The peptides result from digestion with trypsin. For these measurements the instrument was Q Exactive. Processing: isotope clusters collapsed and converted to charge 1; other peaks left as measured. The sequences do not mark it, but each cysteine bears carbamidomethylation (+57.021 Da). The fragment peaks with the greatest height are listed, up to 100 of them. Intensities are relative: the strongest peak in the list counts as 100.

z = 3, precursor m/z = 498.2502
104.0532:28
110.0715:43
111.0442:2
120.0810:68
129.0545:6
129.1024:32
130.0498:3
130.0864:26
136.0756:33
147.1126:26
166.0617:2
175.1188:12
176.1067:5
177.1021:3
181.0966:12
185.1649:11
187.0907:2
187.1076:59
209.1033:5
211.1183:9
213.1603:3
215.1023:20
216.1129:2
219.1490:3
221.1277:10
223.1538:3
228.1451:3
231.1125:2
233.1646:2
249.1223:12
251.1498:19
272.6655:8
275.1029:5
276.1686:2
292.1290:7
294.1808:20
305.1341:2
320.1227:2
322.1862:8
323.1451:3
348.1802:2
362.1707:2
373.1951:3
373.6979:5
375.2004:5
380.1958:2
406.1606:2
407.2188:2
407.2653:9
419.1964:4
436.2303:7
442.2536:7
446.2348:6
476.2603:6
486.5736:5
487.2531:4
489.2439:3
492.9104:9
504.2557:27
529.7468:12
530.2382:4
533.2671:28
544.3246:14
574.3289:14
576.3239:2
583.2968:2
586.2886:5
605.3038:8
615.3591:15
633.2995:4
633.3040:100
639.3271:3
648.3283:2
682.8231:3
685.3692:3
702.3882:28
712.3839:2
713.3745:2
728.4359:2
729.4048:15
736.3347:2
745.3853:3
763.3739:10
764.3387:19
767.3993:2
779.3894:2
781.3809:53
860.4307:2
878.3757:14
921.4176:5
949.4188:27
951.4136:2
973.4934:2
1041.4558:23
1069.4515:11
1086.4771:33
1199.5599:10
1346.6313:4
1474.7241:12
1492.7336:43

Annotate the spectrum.
| m/z | ion |
|---|---|
| 147.1126 | y1+ |
| 294.1808 | y2+ |
| 407.2653 | y3+ |
| 544.3246 | y4+ |
| 272.6655 | y4++ |
| 615.3591 | y5+ |
| 729.4048 | y6+ |
| 633.3040 | y10++ |
| 228.1451 | b2+ |
| 504.2557 | b4+ |
| 633.2995 | b5+ |
| 764.3387 | b6+ |
| 878.3757 | b7+ |
| 949.4188 | b8+ |
| 1086.4771 | b9+ |
| 1199.5599 | b10+ |
| 1346.6313 | b11+ |
| 129.1024 | y1-H2O+ |
| 130.0864 | y1-NH3+ |
| 276.1686 | y2-H2O+ |
| 712.3839 | y6-NH3+ |
| 211.1183 | b2-NH3+ |
| 1069.4515 | b9-NH3+ |
| 476.2603 | a4+ |
| 605.3038 | a5+ |
| 921.4176 | a8+ |
| 1492.7336 | p+ |
| 209.1033 | int. AH |
| 223.1538 | int. HL-CO |
| 251.1498 | int. HL |
| 322.1862 | int. AHL |
| 323.1451 | int. NAH |
| 406.1606 | int. FEE |
| 436.2303 | int. NAHL |
| 104.0532 | Imm-M |
| 110.0715 | Imm-H |
| 120.0810 | Imm-F |

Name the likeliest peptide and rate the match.
  ARFEEMNAHLFK (confidence 0.99)